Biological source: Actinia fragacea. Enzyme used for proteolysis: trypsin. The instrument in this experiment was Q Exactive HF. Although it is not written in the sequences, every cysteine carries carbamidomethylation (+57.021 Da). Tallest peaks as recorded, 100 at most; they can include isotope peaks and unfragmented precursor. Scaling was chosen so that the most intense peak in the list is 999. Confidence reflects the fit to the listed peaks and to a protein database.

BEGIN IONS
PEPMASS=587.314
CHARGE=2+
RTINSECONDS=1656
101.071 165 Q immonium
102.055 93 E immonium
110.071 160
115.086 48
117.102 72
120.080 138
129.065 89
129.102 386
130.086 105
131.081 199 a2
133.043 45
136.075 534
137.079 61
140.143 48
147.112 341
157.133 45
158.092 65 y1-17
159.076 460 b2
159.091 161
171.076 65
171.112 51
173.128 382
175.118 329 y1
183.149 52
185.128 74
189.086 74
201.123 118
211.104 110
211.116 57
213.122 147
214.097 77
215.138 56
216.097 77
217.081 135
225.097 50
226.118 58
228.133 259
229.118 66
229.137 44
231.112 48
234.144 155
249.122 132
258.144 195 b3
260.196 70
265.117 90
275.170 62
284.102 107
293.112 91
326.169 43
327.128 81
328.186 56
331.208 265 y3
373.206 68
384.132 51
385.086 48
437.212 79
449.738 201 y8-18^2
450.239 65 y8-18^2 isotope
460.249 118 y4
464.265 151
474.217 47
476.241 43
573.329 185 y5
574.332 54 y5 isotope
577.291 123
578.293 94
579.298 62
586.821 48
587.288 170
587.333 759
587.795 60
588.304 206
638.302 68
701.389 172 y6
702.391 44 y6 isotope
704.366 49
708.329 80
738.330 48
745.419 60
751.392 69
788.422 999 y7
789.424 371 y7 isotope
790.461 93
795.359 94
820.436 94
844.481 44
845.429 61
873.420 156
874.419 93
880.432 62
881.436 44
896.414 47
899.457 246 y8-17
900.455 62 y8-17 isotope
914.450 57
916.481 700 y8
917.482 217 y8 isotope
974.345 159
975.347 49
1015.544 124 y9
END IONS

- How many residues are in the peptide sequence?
  The peptide is 11 residues long.

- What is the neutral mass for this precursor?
  It comes to 1172.613 Da, via (m/z − 1.00728) × 2.

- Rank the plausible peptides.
  * SAVQSQLEGVR (99%)

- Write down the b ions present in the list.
  b2 and b3.

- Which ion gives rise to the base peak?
  m/z 788.422 is assigned as y7, that is, the last 7 residues (SQLEGVR), charge 1+.

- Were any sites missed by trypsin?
  Missed sites: 0.

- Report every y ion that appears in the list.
  y1, y3, y4, y5, y6, y7, y8 and y9.